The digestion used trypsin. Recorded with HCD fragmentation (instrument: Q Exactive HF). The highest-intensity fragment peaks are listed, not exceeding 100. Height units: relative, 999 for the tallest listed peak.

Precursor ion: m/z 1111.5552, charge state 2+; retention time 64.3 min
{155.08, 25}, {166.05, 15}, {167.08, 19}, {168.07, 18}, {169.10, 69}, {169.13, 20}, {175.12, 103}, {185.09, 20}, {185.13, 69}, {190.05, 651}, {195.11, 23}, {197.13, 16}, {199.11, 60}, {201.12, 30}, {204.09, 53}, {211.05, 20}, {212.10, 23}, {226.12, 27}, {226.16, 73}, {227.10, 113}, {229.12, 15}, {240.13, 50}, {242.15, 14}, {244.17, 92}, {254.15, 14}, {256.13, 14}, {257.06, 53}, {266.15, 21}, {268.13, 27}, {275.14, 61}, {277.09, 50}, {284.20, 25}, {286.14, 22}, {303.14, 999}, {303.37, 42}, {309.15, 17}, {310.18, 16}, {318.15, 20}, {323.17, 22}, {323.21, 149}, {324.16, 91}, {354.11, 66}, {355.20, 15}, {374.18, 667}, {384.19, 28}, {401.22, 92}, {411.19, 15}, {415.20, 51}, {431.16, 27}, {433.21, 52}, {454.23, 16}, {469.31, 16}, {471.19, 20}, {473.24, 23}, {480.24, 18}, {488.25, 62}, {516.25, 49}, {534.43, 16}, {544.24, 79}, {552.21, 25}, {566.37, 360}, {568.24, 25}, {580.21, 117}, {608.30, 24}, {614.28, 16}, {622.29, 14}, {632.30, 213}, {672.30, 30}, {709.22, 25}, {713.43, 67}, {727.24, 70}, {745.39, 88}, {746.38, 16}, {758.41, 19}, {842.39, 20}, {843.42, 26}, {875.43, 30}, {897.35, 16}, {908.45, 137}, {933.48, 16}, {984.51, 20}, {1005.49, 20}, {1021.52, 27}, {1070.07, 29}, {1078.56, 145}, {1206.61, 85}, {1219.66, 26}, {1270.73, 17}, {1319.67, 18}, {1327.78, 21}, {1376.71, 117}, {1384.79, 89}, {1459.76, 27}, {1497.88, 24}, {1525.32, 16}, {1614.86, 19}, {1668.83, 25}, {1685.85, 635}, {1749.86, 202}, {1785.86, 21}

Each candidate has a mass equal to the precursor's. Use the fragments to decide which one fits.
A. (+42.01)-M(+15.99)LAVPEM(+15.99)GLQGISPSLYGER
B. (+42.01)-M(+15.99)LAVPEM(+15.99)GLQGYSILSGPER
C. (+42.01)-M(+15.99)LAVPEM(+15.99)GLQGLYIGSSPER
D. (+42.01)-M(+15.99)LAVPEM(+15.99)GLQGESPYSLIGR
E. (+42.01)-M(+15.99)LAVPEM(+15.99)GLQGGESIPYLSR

Choice C, (+42.01)-M(+15.99)LAVPEM(+15.99)GLQGLYIGSSPER.

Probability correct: 99%
Peak assignments: 175.12 y1, 401.22 y3, 488.25 y4, 632.30 y6, 745.39 y7, 908.45 y8, 1021.52 y9, 1078.56 y10, 1206.61 y11, 1319.67 y12, 1376.71 y13, 1749.86 y16, 875.43 y16^2, 190.05 b1, 303.14 b2, 374.18 b3, 473.24 b4, 384.19 y3-NH3, 614.28 y6-H2O, 1459.76 y14-CH4SO, 1685.85 y16-CH4SO, 310.18 b3-CH4SO, 275.14 a2, 167.08 int(SP-H2O), 169.13 int(VP-CO), 185.09 int(SP), 185.13 int(LA), 197.13 int(VP), 199.11 int(PE-CO), 227.10 int(PE), 242.15 int(LQ), 277.09 int(EM(+15.99)), 284.20 int(LAV), 318.15 int(M(+15.99)GL), 431.16 int(PEM(+15.99)G), 544.24 int(PEM(+15.99)GL)